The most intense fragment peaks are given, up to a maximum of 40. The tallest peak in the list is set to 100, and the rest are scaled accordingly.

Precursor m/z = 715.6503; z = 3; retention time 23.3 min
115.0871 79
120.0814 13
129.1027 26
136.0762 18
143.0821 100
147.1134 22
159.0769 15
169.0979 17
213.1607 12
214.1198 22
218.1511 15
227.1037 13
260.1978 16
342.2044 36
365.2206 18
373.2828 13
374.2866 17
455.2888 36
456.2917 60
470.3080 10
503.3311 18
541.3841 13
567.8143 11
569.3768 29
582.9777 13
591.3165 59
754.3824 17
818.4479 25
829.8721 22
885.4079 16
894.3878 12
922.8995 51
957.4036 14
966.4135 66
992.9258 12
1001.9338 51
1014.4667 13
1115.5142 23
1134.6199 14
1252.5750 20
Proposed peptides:
  AAASGENYEHTEMYPEFAK [0.99]
Elemental formula: C94H133N23O33S
Precursor error: +6.2 ppm
Share of listed intensity explained: 66%
Species: Methanococcus maripaludis
Neutral mass: 2143.929 Da
Order not fixed by the main ion series: N7-E9, E12-M13, P15-E16
Ion assignments: 143.0821 -> b2; 115.0871 -> a2; 966.4135 -> y16^2; 591.3165 -> y5; 922.8995 -> y15^2; 1001.9338 -> y17^2; 129.1027 -> y1-H2O; 1115.5142 -> y9; 147.1134 -> y1; 829.8721 -> y13^2; 214.1198 -> b3; 1252.5750 -> y10; 365.2206 -> y3; 136.0762 -> immonium Y; 754.3824 -> y6; 218.1511 -> y2; 159.0769 -> AS internal; 957.4036 -> y16-H2O^2; 1014.4667 -> y8; 227.1037 -> PE internal; 120.0814 -> immonium F; 894.3878 -> y14^2; 992.9258 -> y17-H2O^2

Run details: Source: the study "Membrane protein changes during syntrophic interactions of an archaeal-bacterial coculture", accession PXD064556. The study's record names Nitratidesulfovibrio vulgaris str. Hildenborough and Methanococcus maripaludis S2. Conditions of this sample: material: whole cells; medium: CCMA medium, anaerobic, 37 °C; time: stationary phase. Enzymatic digestion was performed using trypsin. Measured on Orbitrap Exploris 480 (HCD).